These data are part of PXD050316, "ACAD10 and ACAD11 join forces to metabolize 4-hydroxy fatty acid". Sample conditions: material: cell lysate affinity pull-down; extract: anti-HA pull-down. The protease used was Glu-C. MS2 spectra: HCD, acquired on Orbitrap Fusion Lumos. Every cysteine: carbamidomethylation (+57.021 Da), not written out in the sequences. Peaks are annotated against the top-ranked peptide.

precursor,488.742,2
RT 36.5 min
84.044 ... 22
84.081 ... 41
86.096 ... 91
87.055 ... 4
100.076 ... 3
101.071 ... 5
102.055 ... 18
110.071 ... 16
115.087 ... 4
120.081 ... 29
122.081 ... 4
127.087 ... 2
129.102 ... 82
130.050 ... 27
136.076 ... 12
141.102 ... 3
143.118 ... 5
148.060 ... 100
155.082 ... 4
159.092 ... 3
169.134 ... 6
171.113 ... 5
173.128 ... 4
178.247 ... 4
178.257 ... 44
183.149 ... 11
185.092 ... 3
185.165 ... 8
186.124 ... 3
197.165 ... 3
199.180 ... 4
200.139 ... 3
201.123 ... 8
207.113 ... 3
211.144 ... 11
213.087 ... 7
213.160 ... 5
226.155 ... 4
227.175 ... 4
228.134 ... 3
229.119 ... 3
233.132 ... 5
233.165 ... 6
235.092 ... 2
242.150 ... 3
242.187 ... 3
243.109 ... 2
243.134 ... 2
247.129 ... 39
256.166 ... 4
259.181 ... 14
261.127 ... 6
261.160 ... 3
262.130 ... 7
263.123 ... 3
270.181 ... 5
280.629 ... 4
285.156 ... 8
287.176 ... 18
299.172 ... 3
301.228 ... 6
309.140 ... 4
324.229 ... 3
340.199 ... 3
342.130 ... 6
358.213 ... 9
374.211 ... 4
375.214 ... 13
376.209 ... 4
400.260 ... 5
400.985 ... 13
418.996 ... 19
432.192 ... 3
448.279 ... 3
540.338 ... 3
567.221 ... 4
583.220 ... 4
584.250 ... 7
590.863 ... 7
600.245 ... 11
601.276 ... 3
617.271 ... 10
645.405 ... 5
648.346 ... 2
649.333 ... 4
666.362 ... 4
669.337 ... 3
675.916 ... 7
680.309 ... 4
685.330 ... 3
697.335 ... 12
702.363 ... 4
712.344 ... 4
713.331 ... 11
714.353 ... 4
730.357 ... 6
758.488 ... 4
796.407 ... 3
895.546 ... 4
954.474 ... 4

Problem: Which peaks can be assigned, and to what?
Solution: 84.044 = imm(E-H2O), 86.096 = imm(L/I), 87.055 = imm(N), 101.071 = imm(Q), 102.055 = imm(E), 130.050 = y1-H2O, 143.118 = a2, 148.060 = y1, 171.113 = b2, 229.119 = y2-H2O, 247.129 = y2, 270.181 = internal-GLV, 285.156 = b3, 299.172 = internal-QGL, 432.192 = b4, 600.245 = b6-NH3, 617.271 = b6, 666.362 = b7-CH4SO, 702.363 = a7, 712.344 = b7-H2O, 713.331 = b7-NH3, 730.357 = b7

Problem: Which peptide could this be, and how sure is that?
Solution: LGNM(ox)QGLVE, very high, 99%

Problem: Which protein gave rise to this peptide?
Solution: Keratin, type II cytoskeletal 8 (KRT8, P05787), residues 165 to 173.